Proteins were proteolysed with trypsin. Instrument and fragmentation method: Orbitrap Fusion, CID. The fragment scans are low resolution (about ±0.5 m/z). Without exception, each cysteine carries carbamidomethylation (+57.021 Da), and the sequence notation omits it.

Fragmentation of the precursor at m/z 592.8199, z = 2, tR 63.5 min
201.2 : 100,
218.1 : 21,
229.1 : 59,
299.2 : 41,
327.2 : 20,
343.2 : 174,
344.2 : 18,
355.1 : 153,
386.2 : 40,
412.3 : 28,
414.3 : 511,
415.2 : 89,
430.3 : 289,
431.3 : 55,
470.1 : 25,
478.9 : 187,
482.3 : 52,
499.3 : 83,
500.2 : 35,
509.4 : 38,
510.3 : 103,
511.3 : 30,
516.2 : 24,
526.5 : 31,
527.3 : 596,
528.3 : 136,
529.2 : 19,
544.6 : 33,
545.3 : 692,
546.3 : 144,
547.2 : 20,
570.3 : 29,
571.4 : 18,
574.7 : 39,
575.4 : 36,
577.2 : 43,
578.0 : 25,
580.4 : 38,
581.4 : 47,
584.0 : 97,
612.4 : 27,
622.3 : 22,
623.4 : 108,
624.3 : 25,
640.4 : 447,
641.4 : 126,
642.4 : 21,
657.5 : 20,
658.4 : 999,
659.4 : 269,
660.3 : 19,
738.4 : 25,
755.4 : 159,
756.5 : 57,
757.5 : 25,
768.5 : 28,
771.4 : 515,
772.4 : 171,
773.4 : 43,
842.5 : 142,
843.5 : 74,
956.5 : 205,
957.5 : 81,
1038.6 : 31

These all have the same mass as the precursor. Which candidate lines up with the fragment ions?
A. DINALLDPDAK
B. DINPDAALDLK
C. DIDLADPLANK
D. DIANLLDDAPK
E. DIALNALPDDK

Selected: A, DINALLDPDAK.

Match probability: 99%
Explained peaks: 201.2: a_2 or y_2-NH3, 218.1: y_2, 229.1: b_2, 343.2: b_3, 412.3: y_4-H2O, 414.3: b_4, 415.2: b_4 iso1, 430.3: y_4, 431.3: y_4 iso1, 478.9: y_9^2+, 509.4: b_5-H2O, 510.3: b_5-NH3, 511.3: b_5-NH3 iso1, 527.3: b_5, 545.3: y_5, 546.3: y_5 iso1, 584.0: precursor-H2O^2+, 612.4: a_6, 623.4: b_6-NH3, 624.3: b_6-NH3 iso1, 640.4: b_6, 658.4: y_6, 659.4: y_6 iso1, 738.4: b_7-NH3, 755.4: b_7, 756.5: b_7 iso1, 771.4: y_7, 772.4: y_7 iso1, 842.5: y_8, 843.5: y_8 iso1, 956.5: y_9, 957.5: y_9 iso1, 1038.6: b_10